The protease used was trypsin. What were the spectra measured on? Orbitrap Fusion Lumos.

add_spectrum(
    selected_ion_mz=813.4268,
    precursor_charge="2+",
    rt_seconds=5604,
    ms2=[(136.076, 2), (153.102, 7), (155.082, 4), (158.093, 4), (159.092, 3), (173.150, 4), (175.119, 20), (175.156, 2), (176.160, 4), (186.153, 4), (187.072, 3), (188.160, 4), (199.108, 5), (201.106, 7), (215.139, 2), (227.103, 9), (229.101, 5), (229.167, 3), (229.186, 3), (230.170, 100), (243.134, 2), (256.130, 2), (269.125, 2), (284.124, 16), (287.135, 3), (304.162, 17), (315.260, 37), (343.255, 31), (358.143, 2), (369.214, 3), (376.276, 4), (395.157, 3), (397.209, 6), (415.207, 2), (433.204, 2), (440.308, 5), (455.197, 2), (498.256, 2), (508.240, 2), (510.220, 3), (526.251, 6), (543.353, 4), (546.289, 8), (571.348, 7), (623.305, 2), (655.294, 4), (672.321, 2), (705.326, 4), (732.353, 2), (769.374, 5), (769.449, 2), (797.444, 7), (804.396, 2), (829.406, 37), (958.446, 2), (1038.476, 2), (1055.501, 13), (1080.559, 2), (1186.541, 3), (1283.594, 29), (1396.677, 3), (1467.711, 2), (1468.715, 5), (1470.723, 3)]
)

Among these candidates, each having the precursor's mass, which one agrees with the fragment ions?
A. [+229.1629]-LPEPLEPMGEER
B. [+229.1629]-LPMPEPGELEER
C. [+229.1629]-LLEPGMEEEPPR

[+229.1629]-LPMPEPGELEER (B). The b and y ions that match come to 7 for A, 16 for B and 3 for C.

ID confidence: near certain
Matched peaks: 155.082 (int PG); 158.093 (y1-NH3); 175.119 (y1); 187.072 (int GE); 199.108 (int PE-CO); 201.106 (int PM-CO); 215.139 (int EL-CO); 227.103 (int PE); 229.101 (int PM); 230.170 (tag ion); 243.134 (int EL); 284.124 (int EPG); 287.135 (y2-NH3); 304.162 (y2); 315.260 (a1); 343.255 (b1); 358.143 (int MPE); 397.209 (int PGEL); 415.207 (y7++); 433.204 (y3); 440.308 (b2); 455.197 (int PMPE); 510.220 (int PEPGE); 526.251 (int PGELE); 543.353 (a3); 546.289 (y4); 571.348 (b3); 623.305 (int PEPGEL); 655.294 (int PGELEE); 732.353 (y6); 769.449 (a5); 797.444 (b5); 829.406 (y7); 958.446 (y8); 1038.476 (y9-NH3); 1055.501 (y9); 1080.559 (b8); 1186.541 (y10); 1283.594 (y11)